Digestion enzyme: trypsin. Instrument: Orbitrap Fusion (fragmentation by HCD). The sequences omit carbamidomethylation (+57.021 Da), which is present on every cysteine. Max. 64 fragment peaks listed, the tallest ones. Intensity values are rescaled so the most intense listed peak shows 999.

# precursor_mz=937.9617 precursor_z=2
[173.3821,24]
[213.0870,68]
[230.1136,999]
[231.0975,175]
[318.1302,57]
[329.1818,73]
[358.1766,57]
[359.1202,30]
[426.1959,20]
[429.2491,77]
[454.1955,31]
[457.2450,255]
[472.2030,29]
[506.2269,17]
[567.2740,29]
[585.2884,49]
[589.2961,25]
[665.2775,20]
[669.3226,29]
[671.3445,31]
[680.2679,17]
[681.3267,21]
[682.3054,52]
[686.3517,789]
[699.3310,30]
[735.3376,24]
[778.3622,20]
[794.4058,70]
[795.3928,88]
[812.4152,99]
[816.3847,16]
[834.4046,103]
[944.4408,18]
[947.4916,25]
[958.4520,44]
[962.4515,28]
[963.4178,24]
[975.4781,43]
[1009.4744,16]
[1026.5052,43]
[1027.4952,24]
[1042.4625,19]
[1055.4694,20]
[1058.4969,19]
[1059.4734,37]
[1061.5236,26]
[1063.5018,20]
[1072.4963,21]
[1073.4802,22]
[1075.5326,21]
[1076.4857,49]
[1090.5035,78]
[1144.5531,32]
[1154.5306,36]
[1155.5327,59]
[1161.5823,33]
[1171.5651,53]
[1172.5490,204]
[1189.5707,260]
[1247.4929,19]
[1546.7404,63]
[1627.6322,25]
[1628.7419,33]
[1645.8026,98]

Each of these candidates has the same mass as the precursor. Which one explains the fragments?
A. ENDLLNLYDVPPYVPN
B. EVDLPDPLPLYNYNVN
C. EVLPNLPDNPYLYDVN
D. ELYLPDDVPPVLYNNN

A, namely ENDLLNLYDVPPYVPN. b and y ions with a match: 15 for A, 0 for B, 0 for C and 1 for D.

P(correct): 99%
Assignments:
m/z 213.0870: y2-NH3
m/z 230.1136: y2
m/z 329.1818: y3
m/z 358.1766: int(PPY)
m/z 359.1202: b3
m/z 454.1955: b4-H2O
m/z 457.2450: int(VPPY)
m/z 472.2030: b4
m/z 506.2269: int(NLYD)
m/z 567.2740: b5-H2O
m/z 585.2884: b5
m/z 589.2961: y5
m/z 669.3226: y6-NH3
m/z 681.3267: b6-H2O
m/z 682.3054: b6-NH3
m/z 686.3517: y6
m/z 699.3310: b6
m/z 794.4058: b7-H2O
m/z 795.3928: b7-NH3
m/z 812.4152: b7
m/z 958.4520: b8-NH3
m/z 975.4781: b8
m/z 1063.5018: y9
m/z 1072.4963: b9-H2O
m/z 1073.4802: b9-NH3
m/z 1090.5035: b9
m/z 1161.5823: a10
m/z 1171.5651: b10-H2O
m/z 1172.5490: b10-NH3
m/z 1189.5707: b10
m/z 1546.7404: b13
m/z 1645.8026: b14